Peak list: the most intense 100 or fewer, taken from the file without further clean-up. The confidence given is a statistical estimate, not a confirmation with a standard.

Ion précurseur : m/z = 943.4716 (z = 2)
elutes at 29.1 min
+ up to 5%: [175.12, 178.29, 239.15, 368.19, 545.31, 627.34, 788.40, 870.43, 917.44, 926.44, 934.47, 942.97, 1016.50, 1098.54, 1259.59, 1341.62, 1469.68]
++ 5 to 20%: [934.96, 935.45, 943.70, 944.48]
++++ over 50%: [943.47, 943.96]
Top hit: VRELENEVENEQK(gg)R (prob. 0.99)
Modifications: a diglycine remnant of ubiquitin on K13 | Precursor mass error: -0.2 ppm | Bond coverage: 7 of 13 | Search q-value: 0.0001 | Precursor neutral mass: 1884.929 Da
Peak annotations: 943.47: p^2+ | 943.96: p^2+ M+1 | 934.96: p-17^2+ | 788.40: y5 | 1259.59: y9 | 1098.54: b9 | 1341.62: b11 | 1016.50: y7 | 917.44: y6 | 1469.68: b12 | 175.12: y1 | 870.43: b7 | 545.31: y3 | 239.15: b2-17 | 368.19: b3-17 | 627.34: b5

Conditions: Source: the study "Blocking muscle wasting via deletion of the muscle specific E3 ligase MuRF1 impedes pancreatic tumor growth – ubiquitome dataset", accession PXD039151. Biological source: Mus musculus. The study asks whether the muscle-specific E3 ubiquitin ligase MuRF1 is required for muscle wasting caused by pancreatic cancer. Wild-type and MuRF1 knockout mice received orthotopic KPC pancreatic tumor cells or saline (sham), and tibialis anterior muscles were collected over tumor progression. This dataset covers the ubiquitinome, measured on pooled muscle samples per group. Sample details: material: tibialis anterior muscle (pooled); extract: diGly (K-ε-GG) ubiquitin remnant peptide enrichment. Digest: trypsin. Instrument and fragmentation method: Orbitrap Fusion Lumos, HCD.